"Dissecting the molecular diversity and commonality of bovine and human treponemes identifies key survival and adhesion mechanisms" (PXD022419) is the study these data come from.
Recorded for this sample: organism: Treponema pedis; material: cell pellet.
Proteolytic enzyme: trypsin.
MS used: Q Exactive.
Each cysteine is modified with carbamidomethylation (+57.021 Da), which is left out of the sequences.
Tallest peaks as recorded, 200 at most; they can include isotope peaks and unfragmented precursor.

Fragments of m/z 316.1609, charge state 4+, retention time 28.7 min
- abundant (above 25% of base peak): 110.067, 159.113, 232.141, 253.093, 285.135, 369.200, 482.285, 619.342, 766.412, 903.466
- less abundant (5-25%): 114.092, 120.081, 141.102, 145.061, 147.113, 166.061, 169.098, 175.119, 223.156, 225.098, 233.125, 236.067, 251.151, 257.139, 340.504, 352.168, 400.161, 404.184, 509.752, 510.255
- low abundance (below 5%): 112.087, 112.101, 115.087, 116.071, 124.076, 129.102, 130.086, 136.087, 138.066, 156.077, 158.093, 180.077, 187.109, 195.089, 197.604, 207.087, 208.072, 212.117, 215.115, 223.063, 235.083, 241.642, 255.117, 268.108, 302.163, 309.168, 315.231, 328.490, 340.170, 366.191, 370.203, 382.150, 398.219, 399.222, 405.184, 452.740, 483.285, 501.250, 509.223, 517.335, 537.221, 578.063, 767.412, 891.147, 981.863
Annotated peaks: immonium R-NH3 at 112.09, immonium F at 120.08, b2 at 145.06, y1-NH3 at 158.09, SV-CO internal at 159.11, SV-H2O internal at 169.10, y1 at 175.12, SV internal at 187.11, HG internal at 195.09, y2-NH3 at 215.12, HL-CO internal at 223.16, DH-CO internal at 225.10, y2 at 232.14, y4^2+ at 241.64, HL internal at 251.15, DH internal at 253.09, HF-CO internal at 257.14, HF internal at 285.14, y8^3+ at 340.17, y3-NH3 at 352.17, y3 at 369.20, y3 13C at 370.20, FHL internal at 398.22, DHF internal at 400.16, y4 at 482.29, y4 13C at 483.29, y8^2+ at 509.75, DHFH internal at 537.22, y5 at 619.34, y6 at 766.41, y6 13C at 767.41, y7 at 903.47
Best hit: GSVDHFHLHGR - firm
Modifications: none | Molecular formula: C55H80N20O15 | Error: +2.6 ppm | Explained intensity: 73% | Measured neutral mass: 1260.614 Da